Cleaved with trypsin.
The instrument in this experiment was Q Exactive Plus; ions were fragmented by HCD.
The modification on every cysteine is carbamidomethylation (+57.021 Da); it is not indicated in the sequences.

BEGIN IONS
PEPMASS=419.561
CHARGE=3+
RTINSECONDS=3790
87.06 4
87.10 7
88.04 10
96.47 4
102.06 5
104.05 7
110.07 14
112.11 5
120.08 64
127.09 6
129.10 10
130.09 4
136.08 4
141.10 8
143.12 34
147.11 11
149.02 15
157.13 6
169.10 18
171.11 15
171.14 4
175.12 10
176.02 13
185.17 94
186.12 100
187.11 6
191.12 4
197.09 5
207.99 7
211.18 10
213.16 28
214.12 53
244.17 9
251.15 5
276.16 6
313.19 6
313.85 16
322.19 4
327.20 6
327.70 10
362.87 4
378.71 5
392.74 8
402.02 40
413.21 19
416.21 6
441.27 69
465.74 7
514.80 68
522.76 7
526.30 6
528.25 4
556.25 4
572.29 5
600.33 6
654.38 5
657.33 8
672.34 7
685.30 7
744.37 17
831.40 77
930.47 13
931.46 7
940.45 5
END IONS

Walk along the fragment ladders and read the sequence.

A neutral mass of 1255.661 Da follows from the precursor at m/z 419.561 with charge 3+.

y series (read from the C-terminus; start 19.018, water plus a proton):
y1 147.11: +128.09 = K
y2 276.16: +129.05 = E
y3 413.21: +137.05 = H
y4 526.30: +113.09 = L/I
y5 657.33: +131.03 = M
y6 744.37: +87.04 = S
y7 831.40: +87.03 = S
y8 930.47: +99.07 = V
Delta (MH+ - last y): 326.20 = a gap (residues unknown)

b series, reading in from the N-terminus, initial value a proton (1.007):
b2 213.16: +212.15 = a mass that would fit L/I + V
b3 327.20: +114.04 = N
b 600.33: +273.13 = a mass that would fit C(+57.02) + L/I, or S + W

These steps get as far as <gap 212.15>NVSSMLHEK, leaving the gaps open. Leu and Ile weigh the same, so both are written L.

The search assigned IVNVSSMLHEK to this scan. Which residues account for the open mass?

Gap 212.15 -> IV (212.152)
Whole peptide: calculated 1255.659 Da, measured 1255.661.

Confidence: 0.99
Peak labels: 87.06 = imm(N), 102.06 = imm(E), 104.05 = imm(M), 110.07 = imm(H), 129.10 = y1-H2O, 130.09 = y1-NH3, 147.11 = y1, 185.17 = a2, 213.16 = b2, 276.16 = y2, 313.19 = int(VNV), 327.20 = b3, 413.21 = y3, 416.21 = y7++, 465.74 = y8++, 522.76 = y9++, 526.30 = y4, 572.29 = y10++, 600.33 = b6, 657.33 = y5, 744.37 = y6, 831.40 = y7, 930.47 = y8